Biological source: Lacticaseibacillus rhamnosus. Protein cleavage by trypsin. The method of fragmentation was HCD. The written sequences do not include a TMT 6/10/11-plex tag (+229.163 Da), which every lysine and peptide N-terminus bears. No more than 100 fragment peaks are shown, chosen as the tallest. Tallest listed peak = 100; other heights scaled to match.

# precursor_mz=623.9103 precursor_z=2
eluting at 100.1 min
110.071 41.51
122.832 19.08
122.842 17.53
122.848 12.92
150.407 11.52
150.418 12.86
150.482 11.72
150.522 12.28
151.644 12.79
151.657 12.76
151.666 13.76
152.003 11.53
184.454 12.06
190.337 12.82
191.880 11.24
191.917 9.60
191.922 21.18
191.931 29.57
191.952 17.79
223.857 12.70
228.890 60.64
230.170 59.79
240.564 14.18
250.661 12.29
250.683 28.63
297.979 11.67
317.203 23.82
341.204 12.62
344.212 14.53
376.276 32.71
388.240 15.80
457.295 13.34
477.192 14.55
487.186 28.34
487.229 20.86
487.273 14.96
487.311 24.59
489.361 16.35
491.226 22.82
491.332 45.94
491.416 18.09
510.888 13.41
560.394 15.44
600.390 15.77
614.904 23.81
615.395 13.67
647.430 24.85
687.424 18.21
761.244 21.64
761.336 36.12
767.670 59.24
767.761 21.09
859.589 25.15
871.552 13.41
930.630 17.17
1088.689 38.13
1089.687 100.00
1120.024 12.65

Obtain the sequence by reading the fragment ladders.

Precursor neutral mass is 1245.806 Da (m/z 623.9103, charge state 2+).

y fragments, read from the C-terminus, starting with one water and one proton (19.018):
y1 376.276: +357.258 = K(+229.16)
y2 489.361: +113.085 = L/I
y3 560.394: +71.033 = A
y4 647.430: +87.036 = S
y6 859.589: +212.159 = a mass that would fit L/I + V
y7 930.630: +71.041 = A
Delta mass, final y ion to intact peptide (MH+): 316.18 = S with the terminal +229.16

b series, N-terminal residue first, counted from a proton (1.007):
b1 317.203: +316.196 = S with the terminal +229.16
b2 388.240: +71.037 = A
b3 487.311: +99.071 = V
b4 600.390: +113.079 = L/I
b5 687.424: +87.034 = S
b7 871.552: +184.128 = a mass that would fit A + L/I
From: last b ion; to: whole peptide (MH+ - H2O); difference: 357.25 = K(+229.16)

The peptide assignment is SAVLSALK, for which the calculated mass is 1245.806 Da. Note that the steps do not separate L from I.

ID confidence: 0.99
Peak annotations:
ion	m/z
y1	376.28
y2	489.36
y3	560.39
y4	647.43
y6	859.59
y7	930.63
b1	317.20
b2	388.24
b3	487.31
b4	600.39
b5	687.42
b7	871.55
y7-NH3²⁺	457.30
parent-H2O²⁺	614.90
parent-NH3²⁺	615.40
intact tag	230.17